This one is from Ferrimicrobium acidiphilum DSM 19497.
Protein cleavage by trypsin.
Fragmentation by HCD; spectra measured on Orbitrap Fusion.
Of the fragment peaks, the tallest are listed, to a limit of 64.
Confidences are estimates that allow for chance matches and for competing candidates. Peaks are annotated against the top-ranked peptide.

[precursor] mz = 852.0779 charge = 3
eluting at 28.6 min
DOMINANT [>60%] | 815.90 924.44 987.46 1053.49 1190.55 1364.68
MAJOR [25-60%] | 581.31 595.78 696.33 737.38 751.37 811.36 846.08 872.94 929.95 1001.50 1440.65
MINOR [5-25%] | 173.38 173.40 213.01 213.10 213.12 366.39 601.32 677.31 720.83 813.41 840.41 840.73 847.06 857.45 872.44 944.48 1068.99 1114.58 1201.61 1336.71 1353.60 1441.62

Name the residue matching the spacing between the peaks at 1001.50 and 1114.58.
Between the peaks lies a gap of 113.08, matching leucine or isoleucine (L/I), for which the residue mass is 113.08.

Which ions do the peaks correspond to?
581.31 y5, 696.33 y6, 811.36 y7, 924.44 y8, 1053.49 y9, 1190.55 y10, 595.78 y10²⁺, 1353.60 y11, 677.31 y11²⁺, 1440.65 y12, 720.83 y12²⁺, 857.45 b8, 944.48 b9, 1001.50 b10, 1114.58 b11, 1201.61 b12, 601.32 b12²⁺, 1364.68 b13, 751.37 b14²⁺, 815.90 b15²⁺, 872.44 b16²⁺, 929.95 b17²⁺, 987.46 b18²⁺, 1068.99 b19²⁺, 846.08 parent-H2O³⁺, 872.94 b16²⁺ 13C

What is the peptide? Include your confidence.
SRLEQSGVSGISYHEIDDYGSVR (confidence 0.99)

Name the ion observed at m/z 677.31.
Identity of m/z 677.31: y11²⁺ - the last 11 residues (YHEIDDYGSVR), charge 2+.

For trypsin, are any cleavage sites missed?
missed=1; after R2.

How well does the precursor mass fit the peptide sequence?
+0.9 ppm, based on a calculated m/z of 852.0771.

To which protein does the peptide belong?
Ribonuclease J 1 (rnjA, A0A0D8FVU2), residues 108 to 130.